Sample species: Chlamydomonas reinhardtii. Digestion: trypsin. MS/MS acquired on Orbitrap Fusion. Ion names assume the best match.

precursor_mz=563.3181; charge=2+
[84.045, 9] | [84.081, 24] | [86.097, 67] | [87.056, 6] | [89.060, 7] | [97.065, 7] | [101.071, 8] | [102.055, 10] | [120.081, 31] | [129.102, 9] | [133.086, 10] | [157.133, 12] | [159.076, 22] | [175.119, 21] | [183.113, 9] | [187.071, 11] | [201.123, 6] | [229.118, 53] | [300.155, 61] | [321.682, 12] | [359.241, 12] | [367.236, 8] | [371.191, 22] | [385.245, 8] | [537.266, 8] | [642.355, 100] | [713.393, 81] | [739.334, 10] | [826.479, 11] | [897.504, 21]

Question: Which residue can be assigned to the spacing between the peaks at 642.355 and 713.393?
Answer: Measured gap 71.038 versus residue mass 71.037: a match to alanine (A).

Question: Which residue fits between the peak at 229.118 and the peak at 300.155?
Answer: Observed difference: 71.037. Matching residue: alanine (A). Residue mass: 71.037.

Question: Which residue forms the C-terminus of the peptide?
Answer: The residue is arginine (R).

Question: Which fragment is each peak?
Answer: 86.097 -> immonium L/I, 159.076 -> int DA-CO, 175.119 -> y(1), 187.071 -> int DA, 201.123 -> a(2), 229.118 -> b(2), 300.155 -> b(3), 321.682 -> y(6)²⁺, 359.241 -> y(3), 371.191 -> int DAIA, 642.355 -> y(6), 713.393 -> y(7), 826.479 -> y(8)

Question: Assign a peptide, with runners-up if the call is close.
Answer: LDAIAPADLAR
Estimated confidence: 99%